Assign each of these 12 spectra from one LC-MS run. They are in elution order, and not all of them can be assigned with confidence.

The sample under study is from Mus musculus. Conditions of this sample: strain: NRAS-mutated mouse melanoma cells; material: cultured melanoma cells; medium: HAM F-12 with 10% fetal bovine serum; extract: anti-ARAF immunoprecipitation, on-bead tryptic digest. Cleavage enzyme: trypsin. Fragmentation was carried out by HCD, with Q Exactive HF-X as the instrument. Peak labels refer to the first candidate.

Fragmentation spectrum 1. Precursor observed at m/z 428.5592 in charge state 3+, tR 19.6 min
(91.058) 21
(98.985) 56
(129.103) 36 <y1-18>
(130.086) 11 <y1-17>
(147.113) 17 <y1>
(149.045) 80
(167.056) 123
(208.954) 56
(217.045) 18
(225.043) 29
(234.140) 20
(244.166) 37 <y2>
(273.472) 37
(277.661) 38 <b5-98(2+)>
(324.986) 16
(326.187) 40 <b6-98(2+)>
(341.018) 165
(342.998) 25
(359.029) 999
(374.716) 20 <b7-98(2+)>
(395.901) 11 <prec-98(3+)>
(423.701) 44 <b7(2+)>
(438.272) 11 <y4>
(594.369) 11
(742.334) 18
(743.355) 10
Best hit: RRTAS[Phospho]PPPPPK 0.80; alternatively RRT[Phospho]ASPPPPPK 0.05
Measured neutral mass: 1282.656 Da

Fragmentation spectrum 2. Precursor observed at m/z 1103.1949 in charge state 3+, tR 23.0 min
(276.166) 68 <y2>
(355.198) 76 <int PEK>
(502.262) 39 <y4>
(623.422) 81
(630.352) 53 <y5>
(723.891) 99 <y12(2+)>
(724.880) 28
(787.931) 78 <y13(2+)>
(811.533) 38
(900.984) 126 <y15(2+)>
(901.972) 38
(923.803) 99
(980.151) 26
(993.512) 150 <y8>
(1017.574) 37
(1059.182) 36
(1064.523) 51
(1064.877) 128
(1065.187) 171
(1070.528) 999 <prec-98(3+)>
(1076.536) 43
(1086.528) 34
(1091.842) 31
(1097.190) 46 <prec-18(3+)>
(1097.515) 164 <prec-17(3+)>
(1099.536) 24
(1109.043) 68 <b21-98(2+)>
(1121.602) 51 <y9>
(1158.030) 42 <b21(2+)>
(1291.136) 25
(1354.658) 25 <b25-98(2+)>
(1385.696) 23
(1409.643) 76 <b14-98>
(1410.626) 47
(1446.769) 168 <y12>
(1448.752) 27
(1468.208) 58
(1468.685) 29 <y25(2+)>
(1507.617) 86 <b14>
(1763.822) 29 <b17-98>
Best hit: SNAVS[Phospho]PTRNEENGAPEKPVEKPHEKPETR 0.65; alternatively S[Phospho]NAVSPTRNEENGAPEKPVEKPHEKPETR 0.10; alternatively another sequence or form 0.25
Measured neutral mass: 3306.563 Da

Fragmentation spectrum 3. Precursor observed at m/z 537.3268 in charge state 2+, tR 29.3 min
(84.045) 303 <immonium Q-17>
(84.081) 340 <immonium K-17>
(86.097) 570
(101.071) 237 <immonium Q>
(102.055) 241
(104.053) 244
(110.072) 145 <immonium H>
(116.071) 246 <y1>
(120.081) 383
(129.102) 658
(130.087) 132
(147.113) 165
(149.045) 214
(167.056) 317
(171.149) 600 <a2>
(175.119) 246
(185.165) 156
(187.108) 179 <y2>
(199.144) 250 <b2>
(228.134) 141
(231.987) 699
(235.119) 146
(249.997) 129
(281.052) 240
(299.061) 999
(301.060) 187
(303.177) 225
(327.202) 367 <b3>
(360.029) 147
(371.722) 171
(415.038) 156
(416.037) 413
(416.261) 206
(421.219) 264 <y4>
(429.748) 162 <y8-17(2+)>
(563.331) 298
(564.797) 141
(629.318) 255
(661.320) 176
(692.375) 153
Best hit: VVQVVKPHAP 0.98
Bonds covered: 5 of 9 | Measured neutral mass: 1072.639 Da

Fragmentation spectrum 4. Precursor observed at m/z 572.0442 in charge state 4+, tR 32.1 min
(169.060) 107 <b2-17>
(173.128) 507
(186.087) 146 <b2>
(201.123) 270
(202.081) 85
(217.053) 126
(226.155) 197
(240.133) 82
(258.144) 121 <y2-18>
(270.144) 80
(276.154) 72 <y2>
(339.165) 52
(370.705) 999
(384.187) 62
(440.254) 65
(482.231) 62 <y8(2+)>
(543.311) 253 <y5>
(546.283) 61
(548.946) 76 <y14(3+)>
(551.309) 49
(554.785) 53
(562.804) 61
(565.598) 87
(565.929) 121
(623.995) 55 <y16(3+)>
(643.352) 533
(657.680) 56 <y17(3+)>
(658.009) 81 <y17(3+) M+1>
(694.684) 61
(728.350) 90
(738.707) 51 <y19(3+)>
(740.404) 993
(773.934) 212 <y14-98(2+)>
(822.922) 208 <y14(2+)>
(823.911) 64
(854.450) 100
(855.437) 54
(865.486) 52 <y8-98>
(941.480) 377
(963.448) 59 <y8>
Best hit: ANETPKPVEKEVPRS[Phospho]PGIEK 0.90
Bonds covered: 8 of 19 | Measured neutral mass: 2284.148 Da

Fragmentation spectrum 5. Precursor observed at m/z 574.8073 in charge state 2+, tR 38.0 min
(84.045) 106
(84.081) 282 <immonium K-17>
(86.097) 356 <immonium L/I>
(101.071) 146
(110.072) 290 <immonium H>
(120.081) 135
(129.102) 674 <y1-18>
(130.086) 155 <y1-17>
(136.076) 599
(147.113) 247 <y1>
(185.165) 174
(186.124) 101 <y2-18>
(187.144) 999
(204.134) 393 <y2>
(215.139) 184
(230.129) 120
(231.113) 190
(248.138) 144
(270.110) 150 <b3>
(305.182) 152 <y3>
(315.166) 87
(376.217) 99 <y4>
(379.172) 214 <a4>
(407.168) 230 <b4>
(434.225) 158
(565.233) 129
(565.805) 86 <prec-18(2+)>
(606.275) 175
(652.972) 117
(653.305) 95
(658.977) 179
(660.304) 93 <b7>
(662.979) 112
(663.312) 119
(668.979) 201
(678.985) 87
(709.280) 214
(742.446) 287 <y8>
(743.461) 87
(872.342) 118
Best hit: PGDHPGVLATGK 0.99
Bonds covered: 7 of 11 | Measured neutral mass: 1147.600 Da

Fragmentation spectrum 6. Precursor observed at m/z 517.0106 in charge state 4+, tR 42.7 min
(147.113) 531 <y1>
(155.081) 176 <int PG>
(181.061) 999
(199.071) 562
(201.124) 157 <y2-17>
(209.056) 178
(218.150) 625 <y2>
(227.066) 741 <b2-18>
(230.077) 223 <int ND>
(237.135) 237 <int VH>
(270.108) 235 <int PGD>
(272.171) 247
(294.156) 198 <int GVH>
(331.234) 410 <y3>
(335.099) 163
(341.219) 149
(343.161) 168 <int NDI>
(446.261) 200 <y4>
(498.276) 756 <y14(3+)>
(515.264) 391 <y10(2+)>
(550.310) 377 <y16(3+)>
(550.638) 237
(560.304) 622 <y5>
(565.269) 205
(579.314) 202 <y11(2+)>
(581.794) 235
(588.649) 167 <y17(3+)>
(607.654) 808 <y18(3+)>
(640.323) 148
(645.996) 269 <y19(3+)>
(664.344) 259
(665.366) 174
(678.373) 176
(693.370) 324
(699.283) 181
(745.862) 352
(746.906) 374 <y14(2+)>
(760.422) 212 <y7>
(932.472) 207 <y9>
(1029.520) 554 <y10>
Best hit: EDGN[Deamidated]GVHVVKPGDTVNDIAK 0.90
Bonds covered: 14 of 19 | Measured neutral mass: 2064.013 Da

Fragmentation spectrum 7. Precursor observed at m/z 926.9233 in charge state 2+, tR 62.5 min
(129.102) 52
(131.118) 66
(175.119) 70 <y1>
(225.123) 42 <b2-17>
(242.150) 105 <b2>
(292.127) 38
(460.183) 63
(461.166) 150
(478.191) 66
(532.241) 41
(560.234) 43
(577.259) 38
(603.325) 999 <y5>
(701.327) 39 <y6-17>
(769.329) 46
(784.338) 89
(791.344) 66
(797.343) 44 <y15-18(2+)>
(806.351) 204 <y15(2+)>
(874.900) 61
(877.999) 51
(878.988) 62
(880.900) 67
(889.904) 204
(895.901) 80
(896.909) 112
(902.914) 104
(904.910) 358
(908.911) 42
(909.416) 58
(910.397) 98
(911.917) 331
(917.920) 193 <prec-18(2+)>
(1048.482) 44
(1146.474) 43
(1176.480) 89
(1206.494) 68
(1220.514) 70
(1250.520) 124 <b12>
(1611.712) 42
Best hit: LQPSSSPETGLDPFPSR + a calcium ion in place of two protons (+37.947 Da) (site open) 0.40; alternatively another sequence or form 0.60
Measured neutral mass: 1851.832 Da

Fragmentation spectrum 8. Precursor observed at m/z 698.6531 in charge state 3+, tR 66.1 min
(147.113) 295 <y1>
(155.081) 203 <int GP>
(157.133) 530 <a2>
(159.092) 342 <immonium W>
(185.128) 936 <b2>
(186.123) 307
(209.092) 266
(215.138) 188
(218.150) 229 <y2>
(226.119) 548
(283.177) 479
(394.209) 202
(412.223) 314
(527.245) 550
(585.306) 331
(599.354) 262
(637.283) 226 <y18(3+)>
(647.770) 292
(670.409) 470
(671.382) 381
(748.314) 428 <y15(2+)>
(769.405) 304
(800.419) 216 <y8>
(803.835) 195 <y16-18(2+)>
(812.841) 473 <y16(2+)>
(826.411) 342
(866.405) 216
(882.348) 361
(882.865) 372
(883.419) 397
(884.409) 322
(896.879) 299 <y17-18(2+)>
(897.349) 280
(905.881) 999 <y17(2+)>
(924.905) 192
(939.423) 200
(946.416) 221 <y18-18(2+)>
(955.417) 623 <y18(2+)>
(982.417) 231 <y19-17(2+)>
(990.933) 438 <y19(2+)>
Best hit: LAVWEAAQNGTDEGPEGLAK, carrying a calcium ion in place of two protons (+37.947 Da) at an undetermined site 0.40; alternatively another sequence or form 0.60
Measured neutral mass: 2092.937 Da

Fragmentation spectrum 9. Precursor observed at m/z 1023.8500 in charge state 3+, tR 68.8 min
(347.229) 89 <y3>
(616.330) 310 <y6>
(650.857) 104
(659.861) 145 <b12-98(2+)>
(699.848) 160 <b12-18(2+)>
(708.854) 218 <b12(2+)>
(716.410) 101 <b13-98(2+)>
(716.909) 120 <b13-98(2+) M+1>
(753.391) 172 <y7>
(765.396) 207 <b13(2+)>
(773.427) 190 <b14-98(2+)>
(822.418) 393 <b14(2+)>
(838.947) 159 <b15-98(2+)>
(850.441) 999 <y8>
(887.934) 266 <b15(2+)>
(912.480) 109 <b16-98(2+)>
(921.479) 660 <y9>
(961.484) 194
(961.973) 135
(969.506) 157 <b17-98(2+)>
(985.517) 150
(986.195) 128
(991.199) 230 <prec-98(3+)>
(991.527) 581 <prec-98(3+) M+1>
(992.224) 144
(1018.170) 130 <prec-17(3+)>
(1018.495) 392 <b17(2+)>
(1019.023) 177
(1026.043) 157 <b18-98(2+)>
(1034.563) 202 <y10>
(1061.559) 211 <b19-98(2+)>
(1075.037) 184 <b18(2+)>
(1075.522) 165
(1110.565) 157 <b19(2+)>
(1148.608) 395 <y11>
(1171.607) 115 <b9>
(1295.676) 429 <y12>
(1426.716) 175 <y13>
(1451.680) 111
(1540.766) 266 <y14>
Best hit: LKNRHS[Phospho]LEISSALNMFNIAPHGPDISK 0.55; alternatively LKNRHSLEIS[Phospho]SALNMFNIAPHGPDISK 0.20; alternatively LKNRHSLEISS[Phospho]ALNMFNIAPHGPDISK 0.05; alternatively another sequence or form 0.20
Measured neutral mass: 3068.528 Da

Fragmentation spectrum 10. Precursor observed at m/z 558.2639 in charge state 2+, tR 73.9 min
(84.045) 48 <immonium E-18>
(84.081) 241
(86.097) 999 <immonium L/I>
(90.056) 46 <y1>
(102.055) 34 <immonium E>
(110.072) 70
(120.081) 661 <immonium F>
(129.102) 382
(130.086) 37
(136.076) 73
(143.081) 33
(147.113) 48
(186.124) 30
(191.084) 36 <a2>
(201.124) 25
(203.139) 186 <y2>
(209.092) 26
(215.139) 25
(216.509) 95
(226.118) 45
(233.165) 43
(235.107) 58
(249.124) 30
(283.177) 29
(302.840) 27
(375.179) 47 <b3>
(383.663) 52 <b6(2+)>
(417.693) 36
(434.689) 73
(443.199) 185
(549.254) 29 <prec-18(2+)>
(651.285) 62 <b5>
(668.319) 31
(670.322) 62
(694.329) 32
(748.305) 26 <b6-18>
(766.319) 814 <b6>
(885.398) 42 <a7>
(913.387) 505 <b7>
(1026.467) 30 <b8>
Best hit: SMRFEDFLA 0.98
Bonds covered: 5 of 8 | Measured neutral mass: 1114.513 Da

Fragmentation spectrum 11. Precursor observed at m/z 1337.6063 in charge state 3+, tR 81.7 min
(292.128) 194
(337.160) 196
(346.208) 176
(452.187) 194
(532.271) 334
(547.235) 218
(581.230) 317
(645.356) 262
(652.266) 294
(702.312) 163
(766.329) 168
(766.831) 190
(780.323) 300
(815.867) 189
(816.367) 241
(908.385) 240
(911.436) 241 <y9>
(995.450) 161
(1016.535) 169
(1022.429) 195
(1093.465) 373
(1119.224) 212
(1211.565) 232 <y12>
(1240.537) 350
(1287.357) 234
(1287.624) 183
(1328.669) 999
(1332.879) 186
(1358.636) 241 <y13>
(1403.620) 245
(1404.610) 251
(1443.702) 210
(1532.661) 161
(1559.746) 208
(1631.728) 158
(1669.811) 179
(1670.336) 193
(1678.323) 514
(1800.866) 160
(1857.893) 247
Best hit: IRSTSTPNVHMVSTTAPMDSS[Phospho]LMQFTAQSFSTDAAGR 0.10; alternatively IRSTSTPNVHMVS[Phospho]TTAPMDSSLMQFTAQSFSTDAAGR 0.10; alternatively IRSTSTPNVHMVSTTAPMDS[Phospho]SLMQFTAQSFSTDAAGR 0.10; alternatively IRSTST[Phospho]PNVHMVSTTAPMDSSLMQFTAQSFSTDAAGR 0.05; alternatively another sequence or form 0.65
Measured neutral mass: 4009.797 Da

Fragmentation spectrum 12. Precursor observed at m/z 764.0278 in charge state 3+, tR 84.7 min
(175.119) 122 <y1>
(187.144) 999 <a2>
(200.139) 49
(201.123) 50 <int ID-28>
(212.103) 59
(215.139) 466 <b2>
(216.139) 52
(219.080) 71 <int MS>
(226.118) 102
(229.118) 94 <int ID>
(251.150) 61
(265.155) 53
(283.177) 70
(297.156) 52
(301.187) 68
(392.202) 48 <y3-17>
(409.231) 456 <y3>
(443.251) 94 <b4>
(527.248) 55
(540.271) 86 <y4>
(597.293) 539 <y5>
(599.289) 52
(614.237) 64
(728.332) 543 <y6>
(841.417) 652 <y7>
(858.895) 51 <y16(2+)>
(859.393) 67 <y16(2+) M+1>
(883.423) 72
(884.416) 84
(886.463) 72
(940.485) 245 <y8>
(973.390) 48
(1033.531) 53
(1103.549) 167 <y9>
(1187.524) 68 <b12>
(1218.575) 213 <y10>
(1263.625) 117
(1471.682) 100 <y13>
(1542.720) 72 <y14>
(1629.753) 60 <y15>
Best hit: TIIDMSSAN[Ammonia-loss]GVDYVIMGMPHR 0.70; alternatively another sequence or form 0.30
Measured neutral mass: 2289.062 Da